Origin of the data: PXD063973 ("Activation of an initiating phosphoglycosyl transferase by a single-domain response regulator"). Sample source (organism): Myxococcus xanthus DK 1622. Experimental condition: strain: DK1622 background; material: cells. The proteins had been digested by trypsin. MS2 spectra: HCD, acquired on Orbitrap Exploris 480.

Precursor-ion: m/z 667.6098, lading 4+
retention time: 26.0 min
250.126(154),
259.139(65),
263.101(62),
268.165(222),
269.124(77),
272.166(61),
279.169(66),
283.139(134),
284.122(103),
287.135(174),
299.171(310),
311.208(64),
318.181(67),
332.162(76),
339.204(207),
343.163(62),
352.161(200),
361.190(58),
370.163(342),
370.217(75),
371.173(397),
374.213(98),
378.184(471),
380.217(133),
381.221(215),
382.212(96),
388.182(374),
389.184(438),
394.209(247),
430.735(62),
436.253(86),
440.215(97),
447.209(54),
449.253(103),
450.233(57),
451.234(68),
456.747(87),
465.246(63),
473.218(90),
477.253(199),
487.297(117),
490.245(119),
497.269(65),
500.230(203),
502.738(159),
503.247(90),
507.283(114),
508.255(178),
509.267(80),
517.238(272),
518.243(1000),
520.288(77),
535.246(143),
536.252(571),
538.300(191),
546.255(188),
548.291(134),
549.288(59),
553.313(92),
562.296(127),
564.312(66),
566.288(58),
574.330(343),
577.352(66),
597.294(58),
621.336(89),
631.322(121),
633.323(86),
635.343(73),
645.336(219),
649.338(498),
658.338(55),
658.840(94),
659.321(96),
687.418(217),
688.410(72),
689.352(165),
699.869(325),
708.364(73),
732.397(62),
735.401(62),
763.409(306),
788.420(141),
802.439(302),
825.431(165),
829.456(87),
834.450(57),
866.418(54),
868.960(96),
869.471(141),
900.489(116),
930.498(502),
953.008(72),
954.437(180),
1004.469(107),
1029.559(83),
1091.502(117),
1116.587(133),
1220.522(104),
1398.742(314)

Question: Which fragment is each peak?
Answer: 374.213 y3, 487.297 y4, 574.330 y5, 687.418 y6, 802.439 y7, 930.498 y8, 1029.559 y9, 1116.587 y10, 1398.742 y13, 699.869 y13++, 868.960 y17++, 953.008 y19++, 299.171 b3, 538.300 b6, 635.343 b7, 763.409 b8, 456.747 y8-H2O++, 449.253 b5-H2O, 450.233 b5-NH3, 520.288 b6-H2O, 268.165 int(VAP), 283.139 int(PGQ), 339.204 int(VAPA), 343.163 int(VQD), 394.209 int(PAPQ), 436.253 int(PAPVA), 562.296 int(PAPQPA), 597.294 int(PGQSVQ)

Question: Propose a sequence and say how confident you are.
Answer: AQVAPAPQPAPVAAPGQSVQDISLQAR (0.99)